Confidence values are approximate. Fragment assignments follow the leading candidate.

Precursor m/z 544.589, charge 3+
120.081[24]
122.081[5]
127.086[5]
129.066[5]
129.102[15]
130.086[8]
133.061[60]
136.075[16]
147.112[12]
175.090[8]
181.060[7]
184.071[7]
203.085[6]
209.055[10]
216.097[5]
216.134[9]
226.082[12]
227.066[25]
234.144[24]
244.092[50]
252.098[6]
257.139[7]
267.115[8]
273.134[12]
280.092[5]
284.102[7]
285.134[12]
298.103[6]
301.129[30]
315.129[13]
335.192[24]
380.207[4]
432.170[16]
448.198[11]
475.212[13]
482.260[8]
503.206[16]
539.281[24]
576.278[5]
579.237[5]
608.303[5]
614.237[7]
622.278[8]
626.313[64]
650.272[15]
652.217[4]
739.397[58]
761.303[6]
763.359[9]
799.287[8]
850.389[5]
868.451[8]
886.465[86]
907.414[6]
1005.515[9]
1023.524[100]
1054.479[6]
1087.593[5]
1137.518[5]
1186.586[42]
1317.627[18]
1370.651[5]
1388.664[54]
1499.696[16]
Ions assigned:
* 147.112 = y1
* 234.144 = y2
* 335.192 = y3
* 482.260 = y4
* 539.281 = y5
* 626.313 = y6
* 739.397 = y7
* 886.465 = y8
* 1023.524 = y9
* 1186.586 = y10
* 1317.627 = y11
* 1388.664 = y12
* 244.092 = b2
* 315.129 = b3
* 129.102 = y1-H2O
* 130.086 = y1-NH3
* 216.134 = y2-H2O
* 608.303 = y6-H2O
* 868.451 = y8-H2O
* 1005.515 = y9-H2O
* 1370.651 = y12-H2O
* 1499.696 = y13-NH3
* 226.082 = b2-H2O
* 227.066 = b2-NH3
* 298.103 = b3-NH3
* 216.097 = a2
* 175.090 = internal-AM-CO
* 203.085 = internal-AM
* 257.139 = internal-HF-CO
* 273.134 = internal-YH-CO
* 285.134 = internal-HF
* 301.129 = internal-YH
* 432.170 = internal-MYH
* 448.198 = internal-YHF
* 503.206 = internal-AMYH
* 579.237 = internal-MYHF
* 120.081 = Imm-F
* 136.075 = Imm-Y
Top candidate: DQAMYHFLSGFTSK
Probability: 0.99
Also possible: nothing close
Elemental formula: C74H106N18O22S | Theoretical neutral mass: 1630.7450 Da | Matched intensity: 79% | Cleavages seen: 12 of 13 | Observed mass: 1630.745 Da | Residues the ladder does not order: D1-Q2

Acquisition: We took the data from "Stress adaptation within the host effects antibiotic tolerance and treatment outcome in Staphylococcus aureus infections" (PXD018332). Taxonomy: Staphylococcus aureus. Sample conditions: extract: insoluble protein fraction, trypsin digest. The protease here was trypsin. MS instrument: Q Exactive.